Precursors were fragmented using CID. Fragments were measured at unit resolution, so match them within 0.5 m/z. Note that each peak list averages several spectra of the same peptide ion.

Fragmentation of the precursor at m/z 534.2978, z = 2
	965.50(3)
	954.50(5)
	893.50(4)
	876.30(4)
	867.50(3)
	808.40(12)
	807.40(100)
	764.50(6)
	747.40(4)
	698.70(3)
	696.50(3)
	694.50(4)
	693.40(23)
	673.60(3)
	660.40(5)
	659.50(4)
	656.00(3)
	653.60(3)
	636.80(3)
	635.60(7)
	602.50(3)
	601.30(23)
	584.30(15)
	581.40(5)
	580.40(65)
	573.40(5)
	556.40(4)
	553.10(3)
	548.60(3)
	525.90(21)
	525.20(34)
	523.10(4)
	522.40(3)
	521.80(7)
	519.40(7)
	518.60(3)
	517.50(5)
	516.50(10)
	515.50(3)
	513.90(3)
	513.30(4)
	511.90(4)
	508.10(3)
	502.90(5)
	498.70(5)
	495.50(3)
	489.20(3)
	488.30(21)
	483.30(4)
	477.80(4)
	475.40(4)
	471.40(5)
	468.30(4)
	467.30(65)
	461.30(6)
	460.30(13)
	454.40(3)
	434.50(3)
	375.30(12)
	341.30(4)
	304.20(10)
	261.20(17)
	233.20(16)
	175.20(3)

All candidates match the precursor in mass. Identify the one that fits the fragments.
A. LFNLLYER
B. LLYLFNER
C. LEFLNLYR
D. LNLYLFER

Candidate A.

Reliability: 99%
Matched peaks: y1 +R at 175.20, y2 +E at 304.20, y3 +Y at 467.30, y4 +L at 580.40, y5 +L at 693.40, y6 +N at 807.40, y7 +F at 954.50, y7++ at 477.80, b2 +LF at 261.20, b3 +N at 375.30, b4 +L at 488.30, b5 +L at 601.30, b6 +Y at 764.50, b7 +E at 893.50, b5-NH3 at 584.30, b6-NH3 at 747.40, a2 at 233.20, a4 at 460.30, a5 at 573.40, precursor-H2O++ at 525.20, y3 M+1 at 468.30, b4 M+1 at 489.20, y4 M+1 at 581.40, y5 M+1 at 694.50, y6 M+1 at 808.40